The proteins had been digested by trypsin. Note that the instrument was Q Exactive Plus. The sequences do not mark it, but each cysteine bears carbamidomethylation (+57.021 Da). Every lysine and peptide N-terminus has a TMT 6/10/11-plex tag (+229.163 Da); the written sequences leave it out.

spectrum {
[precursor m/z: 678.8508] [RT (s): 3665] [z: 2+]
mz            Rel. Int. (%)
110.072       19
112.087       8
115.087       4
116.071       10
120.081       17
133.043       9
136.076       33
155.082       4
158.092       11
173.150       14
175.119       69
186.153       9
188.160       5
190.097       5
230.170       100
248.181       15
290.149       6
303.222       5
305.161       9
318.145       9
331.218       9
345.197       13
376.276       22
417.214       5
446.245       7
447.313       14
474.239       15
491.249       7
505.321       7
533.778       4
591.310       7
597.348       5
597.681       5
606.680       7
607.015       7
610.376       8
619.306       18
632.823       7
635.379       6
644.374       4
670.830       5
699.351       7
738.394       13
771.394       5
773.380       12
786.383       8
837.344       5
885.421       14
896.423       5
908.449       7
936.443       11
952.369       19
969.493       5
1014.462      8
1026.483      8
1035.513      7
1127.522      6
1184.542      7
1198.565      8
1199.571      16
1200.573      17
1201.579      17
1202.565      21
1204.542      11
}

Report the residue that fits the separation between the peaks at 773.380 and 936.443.
Observed 163.063, residue mass 163.063, matched to tyrosine (Y).

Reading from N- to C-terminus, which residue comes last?
Arginine [R].

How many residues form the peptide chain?
A total of 9 residues.

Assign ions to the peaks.
* 175.119 = y1 +R
* 738.394 = y6
* 1026.483 = y8 +CQ
* 331.218 = b1 +T
* 491.249 = b2 +C
* 619.306 = b3 +Q
* 773.380 = b5 +PG
* 936.443 = b6 +Y
* 1035.513 = b7 +V
* 158.092 = y1-17
* 305.161 = y2-17
* 303.222 = a1
* 591.310 = a3
* 908.449 = a6
* 318.145 = PGY internal
* 417.214 = PGYV internal
* 112.087 = Imm-R-17
* 120.081 = Imm-F
* 133.043 = Imm-C(cam)
* 136.076 = Imm-Y
* 230.170 = tag ion

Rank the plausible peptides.
TCQPGYVFR, probability 0.99

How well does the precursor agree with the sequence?
Theory gives m/z 678.8502; the error is then +0.8 ppm.